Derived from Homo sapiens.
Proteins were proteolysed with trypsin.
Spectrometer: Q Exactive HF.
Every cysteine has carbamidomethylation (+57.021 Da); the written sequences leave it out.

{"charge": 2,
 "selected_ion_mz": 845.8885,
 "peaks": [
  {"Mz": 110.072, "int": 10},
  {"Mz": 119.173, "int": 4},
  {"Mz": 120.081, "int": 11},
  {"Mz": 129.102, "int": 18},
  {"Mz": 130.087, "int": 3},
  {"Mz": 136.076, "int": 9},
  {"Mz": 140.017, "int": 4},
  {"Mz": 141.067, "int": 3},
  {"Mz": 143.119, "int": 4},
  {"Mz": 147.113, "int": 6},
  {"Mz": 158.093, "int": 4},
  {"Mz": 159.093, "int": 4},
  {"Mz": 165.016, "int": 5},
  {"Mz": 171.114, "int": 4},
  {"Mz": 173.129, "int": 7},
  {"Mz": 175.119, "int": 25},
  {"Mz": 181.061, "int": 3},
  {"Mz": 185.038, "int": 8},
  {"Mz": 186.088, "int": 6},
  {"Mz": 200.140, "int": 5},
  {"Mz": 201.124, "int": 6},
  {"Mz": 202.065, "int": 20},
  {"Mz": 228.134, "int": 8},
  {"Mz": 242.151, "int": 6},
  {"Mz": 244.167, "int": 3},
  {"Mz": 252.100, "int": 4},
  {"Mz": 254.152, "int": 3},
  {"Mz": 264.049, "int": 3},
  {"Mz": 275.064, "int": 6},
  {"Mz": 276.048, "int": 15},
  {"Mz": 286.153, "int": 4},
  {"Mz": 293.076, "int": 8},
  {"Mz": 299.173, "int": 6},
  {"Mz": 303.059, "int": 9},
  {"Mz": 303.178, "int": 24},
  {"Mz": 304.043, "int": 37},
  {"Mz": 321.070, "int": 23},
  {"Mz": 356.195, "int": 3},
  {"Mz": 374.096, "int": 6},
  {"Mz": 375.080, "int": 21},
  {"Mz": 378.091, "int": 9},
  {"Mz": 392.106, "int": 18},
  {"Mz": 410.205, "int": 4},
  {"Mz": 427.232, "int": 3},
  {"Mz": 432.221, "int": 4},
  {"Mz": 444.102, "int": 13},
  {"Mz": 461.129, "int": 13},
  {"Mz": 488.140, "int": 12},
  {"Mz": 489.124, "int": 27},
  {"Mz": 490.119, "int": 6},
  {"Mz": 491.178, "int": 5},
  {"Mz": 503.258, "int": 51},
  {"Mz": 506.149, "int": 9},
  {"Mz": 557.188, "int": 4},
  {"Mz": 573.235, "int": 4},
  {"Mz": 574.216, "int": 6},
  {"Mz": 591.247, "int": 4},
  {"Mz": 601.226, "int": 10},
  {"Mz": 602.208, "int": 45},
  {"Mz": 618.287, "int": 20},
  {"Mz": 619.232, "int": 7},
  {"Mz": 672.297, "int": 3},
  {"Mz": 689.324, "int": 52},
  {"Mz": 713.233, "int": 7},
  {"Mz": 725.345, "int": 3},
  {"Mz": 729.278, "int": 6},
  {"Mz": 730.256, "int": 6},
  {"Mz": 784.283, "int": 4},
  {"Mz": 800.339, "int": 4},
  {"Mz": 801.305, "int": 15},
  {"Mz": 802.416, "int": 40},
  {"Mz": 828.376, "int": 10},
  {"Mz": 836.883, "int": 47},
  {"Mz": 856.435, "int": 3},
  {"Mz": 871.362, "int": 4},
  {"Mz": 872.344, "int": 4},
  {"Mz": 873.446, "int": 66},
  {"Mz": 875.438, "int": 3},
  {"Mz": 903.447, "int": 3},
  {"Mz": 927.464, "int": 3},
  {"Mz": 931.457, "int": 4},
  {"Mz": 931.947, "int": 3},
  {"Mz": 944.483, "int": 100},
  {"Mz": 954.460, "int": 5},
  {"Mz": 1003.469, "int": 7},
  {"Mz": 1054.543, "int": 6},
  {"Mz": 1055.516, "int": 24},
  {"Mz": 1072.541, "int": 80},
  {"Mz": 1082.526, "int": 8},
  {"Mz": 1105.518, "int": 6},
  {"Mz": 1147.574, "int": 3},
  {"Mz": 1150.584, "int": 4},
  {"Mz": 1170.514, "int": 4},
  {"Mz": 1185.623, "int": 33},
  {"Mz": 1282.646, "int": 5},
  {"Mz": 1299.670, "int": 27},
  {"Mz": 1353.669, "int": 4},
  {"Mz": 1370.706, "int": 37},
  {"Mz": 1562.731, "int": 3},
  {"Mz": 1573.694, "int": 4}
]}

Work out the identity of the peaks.
y1 +R 175.119 | y2 +Q 303.178 | y3 +E 432.221 | y4 +A 503.258 | y5 +D 618.287 | y6 +A 689.324 | y7 +I 802.416 | y8 +A 873.446 | y14 1562.731 | y1-17 158.093 | y2-17 286.153 | y6-17 672.297 | b7-17 801.305 | b8-18 871.362 | b8-17 872.344 | b11-18 1170.514 | precursor-18(2+) 836.883

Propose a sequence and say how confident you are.
QCADLETAIADAEQR [very high]